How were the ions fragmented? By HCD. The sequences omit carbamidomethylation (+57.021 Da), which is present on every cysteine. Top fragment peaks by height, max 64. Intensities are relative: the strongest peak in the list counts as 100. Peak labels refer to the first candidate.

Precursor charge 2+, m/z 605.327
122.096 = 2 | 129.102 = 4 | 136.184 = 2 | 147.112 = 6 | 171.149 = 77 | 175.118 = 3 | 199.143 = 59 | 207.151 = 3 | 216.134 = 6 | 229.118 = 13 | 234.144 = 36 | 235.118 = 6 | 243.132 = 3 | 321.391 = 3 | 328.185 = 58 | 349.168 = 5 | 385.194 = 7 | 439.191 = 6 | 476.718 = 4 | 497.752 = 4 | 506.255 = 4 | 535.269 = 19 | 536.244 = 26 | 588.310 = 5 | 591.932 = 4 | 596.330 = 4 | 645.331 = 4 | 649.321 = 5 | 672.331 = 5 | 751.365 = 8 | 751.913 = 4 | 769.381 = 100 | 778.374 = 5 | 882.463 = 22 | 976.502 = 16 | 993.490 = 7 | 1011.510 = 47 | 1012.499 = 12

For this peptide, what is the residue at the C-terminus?
Lysine (K)

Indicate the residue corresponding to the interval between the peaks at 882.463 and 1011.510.
Gap 129.047: glutamate (E), residue mass 129.043.

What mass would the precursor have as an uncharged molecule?
The value is 1208.639 Da, the product of (m/z − 1.00728) and 2.

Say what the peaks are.
y1 +K	147.11
y2 +S	234.14
y3 +N(+0.98)	349.17
y5 +SV	535.27
y6 +H	672.33
y7 +P	769.38
y7^2+	385.19
y8 +L	882.46
y9 +E	1011.51
y9^2+	506.26
b2 +VV	199.14
b3 +E	328.19
b9	976.50
y1-H2O	129.10
y2-H2O	216.13
y7-H2O	751.37
y9-H2O	993.49
a2	171.15
internal VE	229.12
internal PH	235.12
internal EL	243.13
internal HSVN(+0.98)	439.19
internal PHSVN(+0.98)	536.24

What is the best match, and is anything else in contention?
VVELPHSVN(+0.98)SK
Estimated confidence: very strong, 99%
Alternatives: none

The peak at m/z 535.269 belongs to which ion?
m/z 535.269 is assigned as y5, that is, the last 5 residues (SVNSK), charge 1+.

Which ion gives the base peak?
The identity of the m/z 769.381 peak is y7: the last 7 residues (PHSVNSK), charge 1+.

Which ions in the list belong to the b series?
b2, b3 and b9.